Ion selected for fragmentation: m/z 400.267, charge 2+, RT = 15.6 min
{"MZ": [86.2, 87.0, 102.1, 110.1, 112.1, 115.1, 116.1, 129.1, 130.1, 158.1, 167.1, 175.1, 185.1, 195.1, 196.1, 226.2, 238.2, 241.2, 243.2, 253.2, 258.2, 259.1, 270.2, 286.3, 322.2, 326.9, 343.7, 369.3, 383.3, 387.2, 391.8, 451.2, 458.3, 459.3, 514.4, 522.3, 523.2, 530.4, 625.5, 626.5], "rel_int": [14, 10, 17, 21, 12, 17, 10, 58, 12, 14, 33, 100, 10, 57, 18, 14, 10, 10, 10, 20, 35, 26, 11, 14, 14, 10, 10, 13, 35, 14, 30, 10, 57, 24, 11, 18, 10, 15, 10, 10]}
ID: RLGLGKR (probable)
Formula: C34H66N14O8
Explained intensity: 32%
Bonds covered: 3 of 6
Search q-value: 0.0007
Neutral mass: 798.519 Da
Order not shown by the fragments: G3-K6
Peaks accounted for:
- Imm-L/I, 86.2
- a1, 129.1
- y1-NH3, 158.1
- y1, 175.1
- b2-NH3, 253.2
- b2, 270.2
- y2-NH3, 286.3
- y6^2, 322.2
- y5, 530.4
- b6, 625.5

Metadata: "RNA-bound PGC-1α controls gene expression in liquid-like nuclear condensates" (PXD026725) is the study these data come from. The sample under study is from Mus musculus. Peptides were generated by digestion with trypsin. Low-resolution MS/MS; allow 0.5 m/z on fragment masses.